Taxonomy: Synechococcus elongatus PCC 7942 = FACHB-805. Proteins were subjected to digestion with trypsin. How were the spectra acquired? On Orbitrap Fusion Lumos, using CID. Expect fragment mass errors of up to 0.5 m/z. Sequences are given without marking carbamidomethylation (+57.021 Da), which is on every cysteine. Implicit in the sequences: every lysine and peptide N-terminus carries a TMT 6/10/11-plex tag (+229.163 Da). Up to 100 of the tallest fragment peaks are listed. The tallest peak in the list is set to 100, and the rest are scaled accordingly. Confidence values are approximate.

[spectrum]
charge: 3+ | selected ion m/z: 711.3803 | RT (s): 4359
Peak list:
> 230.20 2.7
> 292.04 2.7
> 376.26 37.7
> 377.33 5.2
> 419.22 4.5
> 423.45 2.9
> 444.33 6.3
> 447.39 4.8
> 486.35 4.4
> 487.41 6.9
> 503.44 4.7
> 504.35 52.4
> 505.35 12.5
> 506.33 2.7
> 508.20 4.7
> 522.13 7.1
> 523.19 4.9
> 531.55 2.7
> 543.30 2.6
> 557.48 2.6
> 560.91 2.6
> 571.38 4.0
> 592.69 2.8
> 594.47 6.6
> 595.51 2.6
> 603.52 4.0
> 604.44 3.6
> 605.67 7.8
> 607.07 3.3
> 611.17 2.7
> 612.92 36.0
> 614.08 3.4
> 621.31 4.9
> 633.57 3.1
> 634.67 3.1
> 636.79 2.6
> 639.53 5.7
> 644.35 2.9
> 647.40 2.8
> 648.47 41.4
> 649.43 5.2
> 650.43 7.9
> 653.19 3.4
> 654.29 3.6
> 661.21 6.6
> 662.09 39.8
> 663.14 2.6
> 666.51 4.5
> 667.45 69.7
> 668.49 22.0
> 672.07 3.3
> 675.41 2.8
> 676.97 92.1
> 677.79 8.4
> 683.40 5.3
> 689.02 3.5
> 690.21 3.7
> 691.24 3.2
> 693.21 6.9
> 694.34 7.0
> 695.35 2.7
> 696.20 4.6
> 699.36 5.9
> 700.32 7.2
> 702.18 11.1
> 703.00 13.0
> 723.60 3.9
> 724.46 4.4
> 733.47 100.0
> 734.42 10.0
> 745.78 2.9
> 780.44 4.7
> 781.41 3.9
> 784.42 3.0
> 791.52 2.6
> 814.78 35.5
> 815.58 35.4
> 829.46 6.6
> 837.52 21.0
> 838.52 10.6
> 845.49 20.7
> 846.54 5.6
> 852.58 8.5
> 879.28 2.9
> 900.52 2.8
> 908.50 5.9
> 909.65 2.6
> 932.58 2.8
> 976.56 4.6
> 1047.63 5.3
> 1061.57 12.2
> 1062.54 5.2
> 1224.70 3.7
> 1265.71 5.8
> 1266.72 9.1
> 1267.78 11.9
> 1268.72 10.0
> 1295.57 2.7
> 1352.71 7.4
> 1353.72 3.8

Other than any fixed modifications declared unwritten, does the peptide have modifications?
No, nothing to report.

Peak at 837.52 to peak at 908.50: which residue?
They sit 70.98 apart, and that matches alanine (A) (residue mass 71.04).

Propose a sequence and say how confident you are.
TGTDQISEYAGLYQK
Reliability: 99%

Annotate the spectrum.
[(376.26, "y1"), (377.33, "y1 iso1"), (486.35, "y2-H2O"), (504.35, "y2"), (505.35, "y2 iso1"), (612.92, "b9(2+)"), (644.35, "y9(2+)"), (648.47, "b10(2+)"), (650.43, "y3-NH3"), (667.45, "y3"), (668.49, "y3 iso1"), (676.97, "b11(2+)"), (733.47, "b12(2+)"), (780.44, "y4"), (814.78, "b13(2+)"), (837.52, "y5"), (838.52, "y5 iso1"), (845.49, "b6"), (846.54, "b6 iso1"), (908.50, "y6"), (909.65, "y6 iso1"), (932.58, "b7"), (1061.57, "b8"), (1062.54, "b8 iso1"), (1224.70, "b9"), (1295.57, "b10"), (1352.71, "b11"), (1353.72, "b11 iso1")]

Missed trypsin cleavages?
It has none.

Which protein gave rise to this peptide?
NAD(P)H-quinone oxidoreductase subunit 2 (ndhB, P29801), residues 355 to 369.